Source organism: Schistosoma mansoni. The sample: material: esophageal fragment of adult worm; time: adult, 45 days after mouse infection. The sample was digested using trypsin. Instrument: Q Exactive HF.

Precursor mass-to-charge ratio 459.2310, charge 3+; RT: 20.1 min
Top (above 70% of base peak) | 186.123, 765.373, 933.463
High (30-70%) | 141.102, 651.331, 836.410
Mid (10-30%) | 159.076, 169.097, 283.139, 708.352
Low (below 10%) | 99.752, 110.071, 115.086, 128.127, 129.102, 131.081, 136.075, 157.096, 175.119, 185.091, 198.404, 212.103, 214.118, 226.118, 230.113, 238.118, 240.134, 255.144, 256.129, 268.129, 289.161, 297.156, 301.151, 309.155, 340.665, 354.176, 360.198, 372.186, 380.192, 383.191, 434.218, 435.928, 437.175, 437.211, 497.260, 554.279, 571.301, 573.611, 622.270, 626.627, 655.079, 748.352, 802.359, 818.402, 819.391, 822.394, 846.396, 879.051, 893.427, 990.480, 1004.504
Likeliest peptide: (+57.02)-GVSAAPAGGPGHANR (moderate)
Observed mass: 1374.671 Da
Fragment annotation:
| m/z | ion |
|---|---|
| 110.07 | imm H |
| 131.08 | internal SA-28 |
| 141.10 | internal AP-28 |
| 159.08 | internal SA |
| 169.10 | internal AP |
| 175.12 | y1 |
| 186.12 | a2 |
| 212.10 | internal GGP |
| 214.12 | b2 |
| 226.12 | internal PAG |
| 230.11 | internal SAA |
| 240.13 | internal AAP |
| 283.14 | b3-18 |
| 289.16 | y2 |
| 297.16 | internal APAG |
| 301.15 | b3 |
| 354.18 | b4-18 |
| 360.20 | y3 |
| 372.19 | b4 |
| 380.19 | internal PAGGP |
| 383.19 | y8^2+ |
| 437.21 | internal PAGGPG |
| 497.26 | y4 |
| 554.28 | y5 |
| 651.33 | y6 |
| 708.35 | y7 |
| 748.35 | y8-17 |
| 765.37 | y8 |
| 819.39 | y9-17 |
| 836.41 | y9 |
| 933.46 | y10 |
| 1004.50 | y11 |